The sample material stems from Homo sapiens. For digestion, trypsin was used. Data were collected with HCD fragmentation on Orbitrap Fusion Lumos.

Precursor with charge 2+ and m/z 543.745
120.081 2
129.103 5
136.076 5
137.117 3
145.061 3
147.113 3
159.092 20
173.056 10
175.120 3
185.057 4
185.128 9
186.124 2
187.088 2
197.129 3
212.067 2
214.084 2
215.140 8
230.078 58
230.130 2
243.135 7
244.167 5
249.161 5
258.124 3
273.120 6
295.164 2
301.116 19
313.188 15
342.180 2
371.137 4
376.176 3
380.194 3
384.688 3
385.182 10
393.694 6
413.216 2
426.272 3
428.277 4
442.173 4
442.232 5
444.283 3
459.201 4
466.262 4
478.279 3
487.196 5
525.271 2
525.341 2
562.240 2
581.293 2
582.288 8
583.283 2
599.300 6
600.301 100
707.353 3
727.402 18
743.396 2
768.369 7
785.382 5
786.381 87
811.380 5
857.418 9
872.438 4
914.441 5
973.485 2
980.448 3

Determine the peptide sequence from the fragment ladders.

Precursor: m/z 543.745; charge: 2+; neutral mass: 1085.475 Da.

The y series is read from the C-terminus and starts from water plus a proton (19.018):
y1 185.128: +166.110 = R(+10.01)
y2 313.188: +128.060 = Q
y3 442.232: +129.044 = E
y5 600.301: +158.069 = a mass that would fit A + S, or G + T
y6 786.381: +186.080 = W
y7 857.418: +71.037 = A
y8 914.441: +57.023 = G
Last y ion to MH+: 172.04 = a mass that would fit D + G

We read the b series from the N-terminus, starting from a proton (1.007):
b2 173.056: +172.049 = a mass that would fit D + G
b3 230.078: +57.022 = G
b4 301.116: +71.038 = A
b5 487.196: +186.080 = W

Result: [172.049 Da]GAW[158.069 Da]EQR(+10), incomplete where a mass is shown.

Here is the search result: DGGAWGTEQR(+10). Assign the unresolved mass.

DG weighs 172.048, for the gap of 172.049.
GT weighs 158.069, for the gap of 158.069.
Whole peptide: calculated 1085.477 Da, measured 1085.475.

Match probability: 99%
Peak labels:
y1: 185.128
y2: 313.188
y3: 442.232
y5: 600.301
y6: 786.381
y6(2+): 393.694
y7: 857.418
y8: 914.441
b2: 173.056
b3: 230.078
b4: 301.116
b5: 487.196
y4-H2O: 525.271
y5-H2O: 582.288
y6-H2O: 768.369
y6-H2O(2+): 384.688
y6-NH3(2+): 385.182
b3-H2O: 212.067
a2: 145.061
a4: 273.120
a5: 459.201
internal AW-CO: 230.130
internal AW: 258.124
imm. W: 159.092